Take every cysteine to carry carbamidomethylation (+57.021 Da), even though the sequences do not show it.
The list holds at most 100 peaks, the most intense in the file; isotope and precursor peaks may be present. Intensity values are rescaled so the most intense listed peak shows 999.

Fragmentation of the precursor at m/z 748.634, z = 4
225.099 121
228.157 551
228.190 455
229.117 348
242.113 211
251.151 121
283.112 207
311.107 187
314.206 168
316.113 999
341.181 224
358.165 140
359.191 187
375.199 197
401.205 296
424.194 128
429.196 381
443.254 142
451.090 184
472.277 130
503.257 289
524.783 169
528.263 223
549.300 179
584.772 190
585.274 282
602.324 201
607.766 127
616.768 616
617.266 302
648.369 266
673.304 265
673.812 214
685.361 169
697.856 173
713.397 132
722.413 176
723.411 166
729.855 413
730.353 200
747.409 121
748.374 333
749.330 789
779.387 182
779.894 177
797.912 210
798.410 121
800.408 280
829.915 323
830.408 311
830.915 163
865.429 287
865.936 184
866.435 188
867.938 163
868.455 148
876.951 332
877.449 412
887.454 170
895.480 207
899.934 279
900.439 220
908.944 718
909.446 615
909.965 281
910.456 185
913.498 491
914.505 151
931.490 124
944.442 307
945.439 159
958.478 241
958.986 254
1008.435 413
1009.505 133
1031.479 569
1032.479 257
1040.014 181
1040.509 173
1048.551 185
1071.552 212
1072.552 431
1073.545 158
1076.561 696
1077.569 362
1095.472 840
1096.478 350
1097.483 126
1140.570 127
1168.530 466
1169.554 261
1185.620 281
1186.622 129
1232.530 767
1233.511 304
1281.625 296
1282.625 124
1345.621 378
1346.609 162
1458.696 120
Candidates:
  AEDLVGKSLYVSATVILHSGSDM(ox)VQAER [very strong, 99%]
Formula: C128H211N35O45S
Monoisotopic mass: 2990.5019 Da
Explained intensity: 66%
From protein: Complement C3 (C3, P01024)
Species: Homo sapiens
Precursor neutral mass: 2990.507 Da
Stretches of unproven order: A1-D3, G6-S8, G20-M23, A26-R28
Peak annotations: 225.099 = internal HS | 229.117 = internal DL | 251.151 = internal LH | 314.206 = internal TVI | 316.113 = b3 | 359.191 = internal VSAT | 375.199 = y3 | 401.205 = a4 | 429.196 = b4 | 503.257 = y4 | 528.263 = b5 | 584.772 = y11-CH4SO++ | 602.324 = y5 | 607.766 = y11-H2O++ | 616.768 = y11++ | 617.266 = y11++ M+1 | 673.304 = y12++ | 673.812 = y12++ M+1 | 685.361 = y6-CH4SO | 697.856 = y13-CH4SO++ | 729.855 = y13++ | 730.353 = y13++ M+1 | 779.387 = y14++ | 779.894 = y14++ M+1 | 797.912 = y15-CH4SO++ | 798.410 = y15-CH4SO++ M+1 | 800.408 = b8 | 829.915 = y15++ | 865.429 = y16++ | 865.936 = y16++ M+1 | 866.435 = y16++ M+2 | 876.951 = y17-CH4SO++ | 877.449 = y17-CH4SO++ M+1 | 895.480 = b9-H2O | 899.934 = y17-H2O++ | 900.439 = y17-H2O++ M+1 | 908.944 = y17++ | 909.446 = y17++ M+1 | 913.498 = b9 | 914.505 = b9 M+1 | 944.442 = y9-CH4SO | 945.439 = y9-CH4SO M+1 | 958.478 = y18++ | 958.986 = y18++ M+1 | 1008.435 = y9 | 1031.479 = y10-CH4SO | 1032.479 = y10-CH4SO M+1 | 1040.014 = y19++ | 1040.509 = y19++ M+1 | 1076.561 = b10 | 1077.569 = b10 M+1 | 1095.472 = y10 | 1096.478 = y10 M+1 | 1097.483 = y10 M+2 | 1168.530 = y11-CH4SO | 1232.530 = y11 | 1345.621 = y12 | 1458.696 = y13

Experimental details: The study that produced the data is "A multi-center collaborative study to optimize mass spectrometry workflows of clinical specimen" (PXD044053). This sample is of Homo sapiens origin. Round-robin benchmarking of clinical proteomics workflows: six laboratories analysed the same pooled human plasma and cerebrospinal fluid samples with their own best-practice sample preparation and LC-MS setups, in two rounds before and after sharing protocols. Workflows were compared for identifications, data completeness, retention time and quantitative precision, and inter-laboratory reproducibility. The enzyme used for digestion was trypsin. Fragmentation technique: HCD.